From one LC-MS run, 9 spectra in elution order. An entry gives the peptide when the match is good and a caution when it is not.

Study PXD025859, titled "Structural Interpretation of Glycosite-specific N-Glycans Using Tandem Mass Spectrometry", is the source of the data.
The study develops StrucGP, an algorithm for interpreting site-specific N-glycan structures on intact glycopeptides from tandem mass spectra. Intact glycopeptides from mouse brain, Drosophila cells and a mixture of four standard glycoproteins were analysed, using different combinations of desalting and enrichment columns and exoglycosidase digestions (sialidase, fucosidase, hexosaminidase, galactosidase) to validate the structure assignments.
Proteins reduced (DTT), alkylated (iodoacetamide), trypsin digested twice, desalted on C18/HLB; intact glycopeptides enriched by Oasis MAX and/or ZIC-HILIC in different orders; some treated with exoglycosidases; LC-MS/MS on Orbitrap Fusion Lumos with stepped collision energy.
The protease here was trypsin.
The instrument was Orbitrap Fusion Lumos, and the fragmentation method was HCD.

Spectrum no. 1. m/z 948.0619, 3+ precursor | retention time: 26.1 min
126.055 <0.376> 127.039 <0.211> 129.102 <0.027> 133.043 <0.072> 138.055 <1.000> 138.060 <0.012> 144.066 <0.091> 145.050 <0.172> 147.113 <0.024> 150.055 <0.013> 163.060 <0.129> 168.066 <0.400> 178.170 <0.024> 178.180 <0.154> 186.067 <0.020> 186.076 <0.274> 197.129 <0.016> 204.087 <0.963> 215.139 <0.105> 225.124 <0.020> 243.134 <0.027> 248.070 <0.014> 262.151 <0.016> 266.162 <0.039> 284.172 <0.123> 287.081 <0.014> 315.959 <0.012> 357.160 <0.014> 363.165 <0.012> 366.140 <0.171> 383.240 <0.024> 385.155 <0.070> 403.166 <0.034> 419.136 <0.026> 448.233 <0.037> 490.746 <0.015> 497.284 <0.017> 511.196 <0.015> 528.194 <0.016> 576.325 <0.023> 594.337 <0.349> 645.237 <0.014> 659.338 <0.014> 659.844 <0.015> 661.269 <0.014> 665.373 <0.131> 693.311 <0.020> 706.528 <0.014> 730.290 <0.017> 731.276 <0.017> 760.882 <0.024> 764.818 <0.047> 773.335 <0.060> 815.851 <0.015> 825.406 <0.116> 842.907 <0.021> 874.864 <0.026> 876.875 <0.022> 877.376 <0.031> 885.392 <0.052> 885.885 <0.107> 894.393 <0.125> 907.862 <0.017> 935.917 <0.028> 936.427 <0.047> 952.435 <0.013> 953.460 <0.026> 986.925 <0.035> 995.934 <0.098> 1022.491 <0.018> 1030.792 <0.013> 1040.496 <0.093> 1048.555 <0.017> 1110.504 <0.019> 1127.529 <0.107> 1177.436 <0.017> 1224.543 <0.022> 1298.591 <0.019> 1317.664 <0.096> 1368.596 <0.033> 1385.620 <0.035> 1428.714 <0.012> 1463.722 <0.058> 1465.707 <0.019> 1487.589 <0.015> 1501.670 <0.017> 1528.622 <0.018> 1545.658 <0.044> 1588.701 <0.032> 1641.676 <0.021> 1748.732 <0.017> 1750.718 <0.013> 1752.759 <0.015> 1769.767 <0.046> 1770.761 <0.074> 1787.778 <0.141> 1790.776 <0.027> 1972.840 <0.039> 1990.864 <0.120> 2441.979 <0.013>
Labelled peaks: 147.113 is y1; 284.172 is y2; 383.240 is y3; 497.284 is y4; 594.337 is y5; 665.373 is y6; 825.406 is y7; 953.460 is y8; 1040.496 is y9; 1127.529 is y10; 1298.591 is y12; 1385.620 is y13; 693.311 is y13(2+); 1545.658 is y14; 773.335 is y14(2+); 243.134 is b2; 403.166 is b3; 1641.676 is b15; 129.102 is y1-H2O; 266.162 is y2-H2O; 1022.491 is y9-H2O; 1110.504 is y10-NH3; 1224.543 is y11-NH3; 1368.596 is y13-NH3; 1528.622 is y14-NH3; 764.818 is y14-NH3(2+); 225.124 is b2-H2O; 385.155 is b3-H2O; 730.290 is b7-H2O; 1177.436 is b11-NH3; 1487.589 is b14-NH3; 215.139 is a2; 138.055 is oxonium HexNAc fragment; 144.066 is oxonium HexNAc fragment; 168.066 is oxonium HexNAc-2H2O; 186.076 is oxonium HexNAc-H2O; 204.087 is oxonium HexNAc; 366.140 is oxonium HexHexNAc; 528.194 is oxonium Hex2HexNAc; 894.393 is Y0(2+); 995.934 is Y1(2+); 1787.778 is Y0; 1990.864 is Y1; 248.070 is internal C[Carbamidomethyl]S; 419.136 is internal C[Carbamidomethyl]SGN; 448.233 is internal PNVH; 133.043 is imm. C(cam)
Match: EIC[Carbamidomethyl]SGNSSQC[Carbamidomethyl]APNVHK, glycosylated (about 1054 Da of glycan, composition uncertain)
Confidence: probable, 90%

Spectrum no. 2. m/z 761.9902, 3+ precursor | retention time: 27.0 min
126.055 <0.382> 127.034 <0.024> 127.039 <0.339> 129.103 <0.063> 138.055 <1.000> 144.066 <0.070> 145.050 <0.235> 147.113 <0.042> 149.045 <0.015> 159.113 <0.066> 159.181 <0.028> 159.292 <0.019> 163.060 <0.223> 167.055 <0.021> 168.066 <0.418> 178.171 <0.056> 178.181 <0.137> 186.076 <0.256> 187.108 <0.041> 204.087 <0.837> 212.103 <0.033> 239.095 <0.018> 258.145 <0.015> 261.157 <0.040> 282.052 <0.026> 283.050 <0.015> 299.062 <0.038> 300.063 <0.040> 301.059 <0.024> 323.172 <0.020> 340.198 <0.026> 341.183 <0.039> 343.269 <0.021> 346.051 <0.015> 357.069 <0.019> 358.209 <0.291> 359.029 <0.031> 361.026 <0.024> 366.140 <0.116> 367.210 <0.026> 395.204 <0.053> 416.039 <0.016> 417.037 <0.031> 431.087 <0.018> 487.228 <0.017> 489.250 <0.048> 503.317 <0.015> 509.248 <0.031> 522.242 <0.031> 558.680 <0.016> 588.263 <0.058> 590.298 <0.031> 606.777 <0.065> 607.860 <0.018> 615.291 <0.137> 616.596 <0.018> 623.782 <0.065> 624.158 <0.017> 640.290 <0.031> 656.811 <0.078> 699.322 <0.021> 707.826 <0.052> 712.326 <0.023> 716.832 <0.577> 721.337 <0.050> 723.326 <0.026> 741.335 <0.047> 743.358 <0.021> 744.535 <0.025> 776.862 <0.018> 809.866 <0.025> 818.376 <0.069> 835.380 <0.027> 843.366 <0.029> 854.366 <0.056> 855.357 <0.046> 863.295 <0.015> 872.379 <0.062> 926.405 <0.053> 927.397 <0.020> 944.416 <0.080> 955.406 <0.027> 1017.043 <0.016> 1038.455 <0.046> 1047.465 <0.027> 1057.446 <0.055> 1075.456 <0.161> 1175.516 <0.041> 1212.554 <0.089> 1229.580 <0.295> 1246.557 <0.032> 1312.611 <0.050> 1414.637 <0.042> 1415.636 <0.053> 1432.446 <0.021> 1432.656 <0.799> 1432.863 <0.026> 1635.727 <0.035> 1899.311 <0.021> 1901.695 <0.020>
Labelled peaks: 147.113 is y1; 261.157 is y2; 358.209 is y3; 489.250 is y4; 590.298 is y5; 721.337 is y6; 835.380 is y7; 522.242 is y9(2+); 187.108 is b2; 258.145 is b3; 395.204 is b4; 509.248 is b5; 640.290 is b6; 741.335 is b7; 872.379 is b8; 129.103 is y1-H2O; 340.198 is y3-H2O; 341.183 is y3-NH3; 955.406 is y8-NH3; 723.326 is b7-H2O; 854.366 is b8-H2O; 855.357 is b8-NH3; 159.113 is a2; 367.210 is a4; 138.055 is oxonium HexNAc fragment; 144.066 is oxonium HexNAc fragment; 168.066 is oxonium HexNAc-2H2O; 186.076 is oxonium HexNAc-H2O; 204.087 is oxonium HexNAc; 366.140 is oxonium HexHexNAc; 615.291 is Y0(2+); 716.832 is Y1(2+); 818.376 is Y2(2+); 1229.580 is Y0; 1432.656 is Y1; 1635.727 is Y2; 212.103 is internal PN
Match: SVAHN[Glycan:HexNAc2Hex4]MTMPNK
Confidence: probable, 90%
Mods: an N-glycan of composition HexNAc2Hex4 on N5

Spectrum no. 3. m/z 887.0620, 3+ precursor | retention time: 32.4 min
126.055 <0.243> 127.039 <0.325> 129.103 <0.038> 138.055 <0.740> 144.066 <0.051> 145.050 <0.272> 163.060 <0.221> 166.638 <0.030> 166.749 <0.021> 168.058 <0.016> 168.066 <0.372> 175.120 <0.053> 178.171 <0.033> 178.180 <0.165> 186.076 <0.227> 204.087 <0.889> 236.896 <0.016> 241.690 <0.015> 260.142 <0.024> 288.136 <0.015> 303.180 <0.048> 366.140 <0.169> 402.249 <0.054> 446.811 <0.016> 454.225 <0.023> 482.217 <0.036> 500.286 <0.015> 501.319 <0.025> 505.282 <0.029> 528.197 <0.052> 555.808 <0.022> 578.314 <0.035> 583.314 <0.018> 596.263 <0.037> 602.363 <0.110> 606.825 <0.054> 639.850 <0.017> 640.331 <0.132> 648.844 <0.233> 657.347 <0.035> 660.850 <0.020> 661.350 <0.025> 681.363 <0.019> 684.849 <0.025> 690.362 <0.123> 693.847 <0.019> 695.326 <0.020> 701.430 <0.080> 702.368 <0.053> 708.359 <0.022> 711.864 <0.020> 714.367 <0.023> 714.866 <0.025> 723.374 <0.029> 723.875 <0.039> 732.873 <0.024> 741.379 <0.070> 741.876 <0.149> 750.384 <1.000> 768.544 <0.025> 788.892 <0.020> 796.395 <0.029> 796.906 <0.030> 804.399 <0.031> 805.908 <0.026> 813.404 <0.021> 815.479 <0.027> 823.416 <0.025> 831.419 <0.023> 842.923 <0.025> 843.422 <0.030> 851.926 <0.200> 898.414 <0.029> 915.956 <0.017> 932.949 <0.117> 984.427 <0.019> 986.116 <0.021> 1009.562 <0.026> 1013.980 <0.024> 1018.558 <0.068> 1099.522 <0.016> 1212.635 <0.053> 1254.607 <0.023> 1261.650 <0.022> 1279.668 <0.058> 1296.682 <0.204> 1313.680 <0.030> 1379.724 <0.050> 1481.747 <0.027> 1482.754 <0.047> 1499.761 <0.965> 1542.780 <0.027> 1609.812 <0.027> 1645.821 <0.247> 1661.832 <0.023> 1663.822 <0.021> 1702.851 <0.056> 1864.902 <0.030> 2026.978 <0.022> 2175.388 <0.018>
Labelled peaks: 175.120 is y1; 303.180 is y2; 402.249 is y3; 501.319 is y4; 602.363 is y5; 701.430 is y6; 815.479 is y7; 1009.562 is y9; 505.282 is y9(2+); 555.808 is y10(2+); 288.136 is b2; 482.217 is b4; 596.263 is b5; 695.326 is b6; 260.142 is a2; 454.225 is a4; 138.055 is oxonium HexNAc fragment; 144.066 is oxonium HexNAc fragment; 168.066 is oxonium HexNAc-2H2O; 186.076 is oxonium HexNAc-H2O; 204.087 is oxonium HexNAc; 366.140 is oxonium HexHexNAc; 528.197 is oxonium Hex2HexNAc; 648.844 is Y0(2+); 750.384 is Y1(2+); 823.416 is Y1+Fuc(2+); 851.926 is Y2(2+); 932.949 is Y3(2+); 1013.980 is Y4(2+); 1296.682 is Y0; 1499.761 is Y1; 1645.821 is Y1+Fuc; 1702.851 is Y2; 1864.902 is Y3; 2026.978 is Y4
Match: WTGHN[Glycan:HexNAc2Hex5Fuc1]VTVVQR
Confidence: probable, 90%
Mods: an N-glycan of composition HexNAc2Hex5Fuc1 on N5

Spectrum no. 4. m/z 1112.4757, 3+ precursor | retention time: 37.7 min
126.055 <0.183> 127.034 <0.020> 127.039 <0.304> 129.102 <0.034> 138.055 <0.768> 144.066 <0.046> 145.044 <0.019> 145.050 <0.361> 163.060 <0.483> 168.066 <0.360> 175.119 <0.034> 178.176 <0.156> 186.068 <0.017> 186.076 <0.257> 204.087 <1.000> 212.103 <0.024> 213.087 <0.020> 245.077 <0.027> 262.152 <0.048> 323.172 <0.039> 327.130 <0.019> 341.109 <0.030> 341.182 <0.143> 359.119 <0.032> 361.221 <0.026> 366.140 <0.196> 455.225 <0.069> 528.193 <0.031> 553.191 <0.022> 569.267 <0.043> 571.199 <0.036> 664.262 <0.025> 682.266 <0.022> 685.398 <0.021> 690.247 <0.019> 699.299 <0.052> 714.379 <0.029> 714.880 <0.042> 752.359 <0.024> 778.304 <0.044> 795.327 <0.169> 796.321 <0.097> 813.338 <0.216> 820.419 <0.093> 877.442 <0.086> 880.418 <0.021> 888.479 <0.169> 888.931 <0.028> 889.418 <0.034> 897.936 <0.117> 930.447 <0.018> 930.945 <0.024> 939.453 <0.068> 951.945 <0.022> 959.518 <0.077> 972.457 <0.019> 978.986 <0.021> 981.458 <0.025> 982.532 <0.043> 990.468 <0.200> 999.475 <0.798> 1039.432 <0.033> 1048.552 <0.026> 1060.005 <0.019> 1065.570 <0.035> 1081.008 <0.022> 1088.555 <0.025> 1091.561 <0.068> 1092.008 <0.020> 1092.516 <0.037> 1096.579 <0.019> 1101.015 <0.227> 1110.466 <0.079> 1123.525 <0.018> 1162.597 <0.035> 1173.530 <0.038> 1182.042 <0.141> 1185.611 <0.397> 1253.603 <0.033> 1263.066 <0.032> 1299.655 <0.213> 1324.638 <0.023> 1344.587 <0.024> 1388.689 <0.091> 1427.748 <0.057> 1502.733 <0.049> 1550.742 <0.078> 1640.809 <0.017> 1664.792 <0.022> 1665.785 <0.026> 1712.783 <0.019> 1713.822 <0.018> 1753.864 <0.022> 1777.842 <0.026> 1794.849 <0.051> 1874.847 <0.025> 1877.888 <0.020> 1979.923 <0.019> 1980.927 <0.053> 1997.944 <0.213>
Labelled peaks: 175.119 is y1; 262.152 is y2; 361.221 is y3; 685.398 is y6; 982.532 is y9; 1096.579 is y10; 245.077 is b2; 359.119 is b3; 571.199 is b5; 699.299 is b6; 813.338 is b7; 1039.432 is b9; 1110.466 is b10; 341.109 is b3-H2O; 553.191 is b5-H2O; 682.266 is b6-NH3; 795.327 is b7-H2O; 138.055 is oxonium HexNAc fragment; 144.066 is oxonium HexNAc fragment; 168.066 is oxonium HexNAc-2H2O; 186.076 is oxonium HexNAc-H2O; 204.087 is oxonium HexNAc; 366.140 is oxonium HexHexNAc; 528.193 is oxonium Hex2HexNAc; 897.936 is Y0(2+); 999.475 is Y1(2+); 1101.015 is Y2(2+); 1182.042 is Y3(2+); 1263.066 is Y4(2+); 1794.849 is Y0; 1997.944 is Y1; 212.103 is internal NP; 213.087 is internal PD; 327.130 is internal DNP; 341.182 is internal PDK; 455.225 is internal NPDK
Match: EDNPDKNPEAPLN[Glycan:HexNAc2Hex7]VSR
Confidence: probable, 90%
Mods: an N-glycan of composition HexNAc2Hex7 on N13

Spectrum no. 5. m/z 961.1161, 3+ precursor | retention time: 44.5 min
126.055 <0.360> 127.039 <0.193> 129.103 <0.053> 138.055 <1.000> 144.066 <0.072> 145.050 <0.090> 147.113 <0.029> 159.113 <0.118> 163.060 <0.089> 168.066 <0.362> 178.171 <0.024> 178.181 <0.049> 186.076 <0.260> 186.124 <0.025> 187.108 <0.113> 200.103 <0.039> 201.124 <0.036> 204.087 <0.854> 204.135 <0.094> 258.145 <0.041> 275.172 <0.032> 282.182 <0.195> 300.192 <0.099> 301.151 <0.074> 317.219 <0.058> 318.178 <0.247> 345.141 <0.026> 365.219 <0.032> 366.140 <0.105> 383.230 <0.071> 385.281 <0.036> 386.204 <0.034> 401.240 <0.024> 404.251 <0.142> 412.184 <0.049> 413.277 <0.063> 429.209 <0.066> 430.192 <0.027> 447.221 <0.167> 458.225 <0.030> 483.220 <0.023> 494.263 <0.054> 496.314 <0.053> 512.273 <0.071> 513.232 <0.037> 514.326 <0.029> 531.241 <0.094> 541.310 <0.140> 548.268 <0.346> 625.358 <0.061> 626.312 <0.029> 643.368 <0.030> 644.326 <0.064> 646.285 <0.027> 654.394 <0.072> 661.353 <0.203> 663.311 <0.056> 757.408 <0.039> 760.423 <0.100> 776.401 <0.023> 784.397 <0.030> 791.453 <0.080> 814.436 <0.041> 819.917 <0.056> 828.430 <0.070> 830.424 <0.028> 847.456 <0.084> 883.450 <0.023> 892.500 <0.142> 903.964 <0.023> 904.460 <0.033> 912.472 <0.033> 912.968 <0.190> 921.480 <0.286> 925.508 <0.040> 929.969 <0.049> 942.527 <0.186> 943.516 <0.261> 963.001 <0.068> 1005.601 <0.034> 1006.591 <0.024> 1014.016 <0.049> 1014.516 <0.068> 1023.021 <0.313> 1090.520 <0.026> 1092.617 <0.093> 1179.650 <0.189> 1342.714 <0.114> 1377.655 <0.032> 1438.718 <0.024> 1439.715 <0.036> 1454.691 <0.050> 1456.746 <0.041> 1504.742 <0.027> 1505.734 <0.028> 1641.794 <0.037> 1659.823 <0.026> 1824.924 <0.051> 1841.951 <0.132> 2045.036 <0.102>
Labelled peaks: 147.113 is y1; 204.135 is y2; 317.219 is y3; 159.113 is y3(2+); 404.251 is y4; 541.310 is y5; 654.394 is y6; 791.453 is y7; 892.500 is y8; 1092.617 is y10; 1179.650 is y11; 1342.714 is y12; 1456.746 is y13; 828.430 is y15(2+); 187.108 is b2; 258.145 is b3; 386.204 is b4; 663.311 is b6; 1438.718 is b13; 819.917 is b15(2+); 129.103 is y1-H2O; 186.124 is y2-H2O; 300.192 is y3-NH3; 784.397 is y14-NH3(2+); 483.220 is b5-NH3; 646.285 is b6-NH3; 138.055 is oxonium HexNAc fragment; 144.066 is oxonium HexNAc fragment; 168.066 is oxonium HexNAc-2H2O; 186.076 is oxonium HexNAc-H2O; 204.087 is oxonium HexNAc; 366.140 is oxonium HexHexNAc; 921.480 is Y0(2+); 1023.021 is Y1(2+); 1841.951 is Y0; 2045.036 is Y1; 200.103 is internal AQ; 201.124 is internal SI; 1439.715 is b13 M+1
Match: SVAQNYSSITHLHSIGK with an N-glycan of about 1038 Da, composition not settled, taking the precursor as the M+1 isotope peak
Confidence: probable, 90%

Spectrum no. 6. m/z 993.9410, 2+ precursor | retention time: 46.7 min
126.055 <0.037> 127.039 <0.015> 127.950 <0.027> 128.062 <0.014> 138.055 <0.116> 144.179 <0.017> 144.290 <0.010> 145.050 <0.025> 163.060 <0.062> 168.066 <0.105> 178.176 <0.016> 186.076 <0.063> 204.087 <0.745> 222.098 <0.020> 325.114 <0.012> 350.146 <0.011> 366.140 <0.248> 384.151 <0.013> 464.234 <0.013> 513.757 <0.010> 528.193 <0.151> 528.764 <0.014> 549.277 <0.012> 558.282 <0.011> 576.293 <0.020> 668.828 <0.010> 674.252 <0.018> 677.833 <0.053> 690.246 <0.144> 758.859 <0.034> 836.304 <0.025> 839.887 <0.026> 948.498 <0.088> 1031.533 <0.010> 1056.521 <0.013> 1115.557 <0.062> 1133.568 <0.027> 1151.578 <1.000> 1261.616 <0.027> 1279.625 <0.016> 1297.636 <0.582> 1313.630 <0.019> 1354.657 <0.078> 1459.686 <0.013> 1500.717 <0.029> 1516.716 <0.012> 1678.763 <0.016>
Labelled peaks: -
Match: unknown

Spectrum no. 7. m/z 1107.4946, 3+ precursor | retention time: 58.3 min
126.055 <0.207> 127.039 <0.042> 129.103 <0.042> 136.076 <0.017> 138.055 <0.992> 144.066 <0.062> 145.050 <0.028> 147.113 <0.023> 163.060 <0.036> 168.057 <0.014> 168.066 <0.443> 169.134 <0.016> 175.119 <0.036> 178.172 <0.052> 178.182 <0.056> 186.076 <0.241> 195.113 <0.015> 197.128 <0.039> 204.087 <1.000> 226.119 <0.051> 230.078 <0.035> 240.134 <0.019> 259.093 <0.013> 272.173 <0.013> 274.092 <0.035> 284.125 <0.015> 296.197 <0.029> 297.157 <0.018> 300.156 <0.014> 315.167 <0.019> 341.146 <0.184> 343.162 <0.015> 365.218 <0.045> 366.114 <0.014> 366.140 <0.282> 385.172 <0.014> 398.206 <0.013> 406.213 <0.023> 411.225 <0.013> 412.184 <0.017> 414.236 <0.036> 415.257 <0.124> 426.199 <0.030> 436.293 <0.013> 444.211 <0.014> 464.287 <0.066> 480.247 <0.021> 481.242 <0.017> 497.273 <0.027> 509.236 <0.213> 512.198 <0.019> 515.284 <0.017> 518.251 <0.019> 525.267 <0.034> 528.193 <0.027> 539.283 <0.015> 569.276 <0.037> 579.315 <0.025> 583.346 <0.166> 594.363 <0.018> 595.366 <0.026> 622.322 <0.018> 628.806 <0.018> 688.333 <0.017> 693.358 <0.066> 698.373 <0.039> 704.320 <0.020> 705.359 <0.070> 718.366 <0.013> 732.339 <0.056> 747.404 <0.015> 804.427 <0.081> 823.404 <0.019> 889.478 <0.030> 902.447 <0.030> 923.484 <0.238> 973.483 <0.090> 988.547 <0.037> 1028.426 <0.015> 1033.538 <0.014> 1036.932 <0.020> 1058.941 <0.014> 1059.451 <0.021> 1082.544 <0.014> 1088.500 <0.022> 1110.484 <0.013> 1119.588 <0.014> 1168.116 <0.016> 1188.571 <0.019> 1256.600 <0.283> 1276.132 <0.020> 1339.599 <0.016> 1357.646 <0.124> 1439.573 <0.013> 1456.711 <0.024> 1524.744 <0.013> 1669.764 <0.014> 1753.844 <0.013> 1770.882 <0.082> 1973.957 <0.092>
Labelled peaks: 147.113 is y1; 406.213 is y3; 569.276 is y4; 732.339 is y5; 902.447 is y7; 973.483 is y8; 1088.500 is y9; 1256.600 is y11; 628.806 is y11(2+); 1357.646 is y12; 1456.711 is y13; 315.167 is b3; 414.236 is b4; 515.284 is b5; 129.103 is y1-H2O; 297.157 is b3-H2O; 497.273 is b5-H2O; 138.055 is oxonium HexNAc fragment; 144.066 is oxonium HexNAc fragment; 168.066 is oxonium HexNAc-2H2O; 186.076 is oxonium HexNAc-H2O; 204.087 is oxonium HexNAc; 366.140 is oxonium HexHexNAc; 512.198 is oxonium HexHexNAcFuc; 528.193 is oxonium Hex2HexNAc; 1770.882 is Y0; 1973.957 is Y1; 284.125 is internal PAD; 385.172 is internal TPAD; 412.184 is internal PADAG; 525.267 is internal PADAGI; 136.076 is imm. Y
Match: ISNVTPADAGIYYC[Carbamidomethyl]VK with an N-glycan of about 1550 Da, composition not settled
Confidence: probable, 90%

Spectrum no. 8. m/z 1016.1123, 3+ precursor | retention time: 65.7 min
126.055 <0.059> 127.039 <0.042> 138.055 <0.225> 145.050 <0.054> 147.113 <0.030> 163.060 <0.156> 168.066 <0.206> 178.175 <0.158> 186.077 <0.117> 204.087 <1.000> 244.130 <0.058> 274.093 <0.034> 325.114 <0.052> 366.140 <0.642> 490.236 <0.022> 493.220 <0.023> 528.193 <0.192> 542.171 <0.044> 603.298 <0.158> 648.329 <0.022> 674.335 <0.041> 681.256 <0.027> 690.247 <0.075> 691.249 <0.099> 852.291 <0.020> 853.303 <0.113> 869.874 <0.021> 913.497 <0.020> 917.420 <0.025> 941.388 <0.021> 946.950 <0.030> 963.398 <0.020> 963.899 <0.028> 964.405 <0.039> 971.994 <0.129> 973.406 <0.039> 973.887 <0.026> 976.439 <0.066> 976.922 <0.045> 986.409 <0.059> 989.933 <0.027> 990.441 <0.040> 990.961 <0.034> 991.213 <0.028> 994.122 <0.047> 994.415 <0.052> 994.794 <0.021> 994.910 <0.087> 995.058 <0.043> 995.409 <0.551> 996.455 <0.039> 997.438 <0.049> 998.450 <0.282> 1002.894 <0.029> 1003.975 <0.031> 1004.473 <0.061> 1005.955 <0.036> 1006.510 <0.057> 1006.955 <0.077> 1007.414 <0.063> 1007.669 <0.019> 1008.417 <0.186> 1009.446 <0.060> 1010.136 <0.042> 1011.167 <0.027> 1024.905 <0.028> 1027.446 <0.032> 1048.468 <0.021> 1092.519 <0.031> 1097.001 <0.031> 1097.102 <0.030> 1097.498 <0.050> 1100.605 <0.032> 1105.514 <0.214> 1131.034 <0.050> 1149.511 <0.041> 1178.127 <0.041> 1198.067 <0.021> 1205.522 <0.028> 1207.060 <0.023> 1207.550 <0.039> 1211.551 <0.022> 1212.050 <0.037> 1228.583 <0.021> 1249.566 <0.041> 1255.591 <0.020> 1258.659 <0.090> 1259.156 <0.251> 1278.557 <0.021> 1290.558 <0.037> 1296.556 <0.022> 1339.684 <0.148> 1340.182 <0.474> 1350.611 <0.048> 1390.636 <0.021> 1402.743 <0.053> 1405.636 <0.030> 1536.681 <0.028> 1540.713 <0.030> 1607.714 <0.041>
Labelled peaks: 147.113 is y1; 603.298 is y5; 674.335 is y6; 917.420 is y8; 1048.468 is y9; 1149.511 is y10; 1278.557 is y11; 138.055 is oxonium HexNAc fragment; 168.066 is oxonium HexNAc-2H2O; 186.077 is oxonium HexNAc-H2O; 204.087 is oxonium HexNAc; 366.140 is oxonium HexHexNAc; 528.193 is oxonium Hex2HexNAc; 1003.975 is Y0(2+); 1105.514 is Y1(2+); 1207.060 is Y2(2+); 1004.473 is Y0(2+) M+1
Match: AVISMLNETMNEAPEETK, glycosylated (about 1038 Da of glycan, composition uncertain), taking the precursor as the M+1 isotope peak
Confidence: probable, 90%

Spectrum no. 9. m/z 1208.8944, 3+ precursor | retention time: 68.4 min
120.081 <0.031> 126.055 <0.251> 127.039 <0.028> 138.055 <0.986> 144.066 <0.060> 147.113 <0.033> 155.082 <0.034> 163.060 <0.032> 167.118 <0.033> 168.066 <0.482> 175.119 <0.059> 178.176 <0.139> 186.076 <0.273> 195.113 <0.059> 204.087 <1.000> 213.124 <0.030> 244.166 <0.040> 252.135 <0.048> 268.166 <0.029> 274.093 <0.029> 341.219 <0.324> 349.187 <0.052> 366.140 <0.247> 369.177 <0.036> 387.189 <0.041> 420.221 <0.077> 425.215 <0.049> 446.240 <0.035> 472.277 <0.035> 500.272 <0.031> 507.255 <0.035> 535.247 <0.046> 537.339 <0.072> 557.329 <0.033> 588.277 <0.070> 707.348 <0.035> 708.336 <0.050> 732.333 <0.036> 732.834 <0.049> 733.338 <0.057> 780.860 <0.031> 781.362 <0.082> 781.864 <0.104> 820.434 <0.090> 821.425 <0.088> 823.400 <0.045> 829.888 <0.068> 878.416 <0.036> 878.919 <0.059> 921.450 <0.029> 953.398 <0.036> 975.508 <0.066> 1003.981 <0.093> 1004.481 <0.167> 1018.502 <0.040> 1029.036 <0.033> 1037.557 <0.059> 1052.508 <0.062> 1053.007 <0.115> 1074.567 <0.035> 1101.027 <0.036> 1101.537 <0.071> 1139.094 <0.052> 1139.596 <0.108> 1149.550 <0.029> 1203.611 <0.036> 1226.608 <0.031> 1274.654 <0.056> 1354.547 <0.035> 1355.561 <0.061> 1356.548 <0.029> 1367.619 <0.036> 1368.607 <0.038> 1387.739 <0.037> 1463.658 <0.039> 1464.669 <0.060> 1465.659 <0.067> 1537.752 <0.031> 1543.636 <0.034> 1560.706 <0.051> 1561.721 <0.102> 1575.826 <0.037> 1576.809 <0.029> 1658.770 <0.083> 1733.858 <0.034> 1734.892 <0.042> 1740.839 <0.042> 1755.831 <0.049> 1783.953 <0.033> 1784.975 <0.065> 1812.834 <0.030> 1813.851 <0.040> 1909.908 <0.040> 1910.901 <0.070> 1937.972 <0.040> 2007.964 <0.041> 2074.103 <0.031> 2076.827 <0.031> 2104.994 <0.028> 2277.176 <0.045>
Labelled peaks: 147.113 is y1; 244.166 is y2; 341.219 is y3; 537.339 is y5; 975.508 is y8; 1074.567 is y9; 1203.611 is y10; 1274.654 is y11; 1387.739 is y12; 1575.826 is y14; 1537.752 is b14; 820.434 is y7-H2O; 821.425 is y7-NH3; 268.166 is b3-H2O; 138.055 is oxonium HexNAc fragment; 144.066 is oxonium HexNAc fragment; 168.066 is oxonium HexNAc-2H2O; 186.076 is oxonium HexNAc-H2O; 204.087 is oxonium HexNAc; 366.140 is oxonium HexHexNAc; 1037.557 is Y0(2+); 1139.094 is Y1(2+); 2074.103 is Y0; 2277.176 is Y1; 167.118 is internal PP-CO; 195.113 is internal PP; 1139.596 is Y1(2+) M+1
Match: VSVVNSTLAEVHWDPVPPK plus an N-glycan near 1550 Da; its composition is open, taking the precursor as the M+1 isotope peak
Confidence: probable, 90%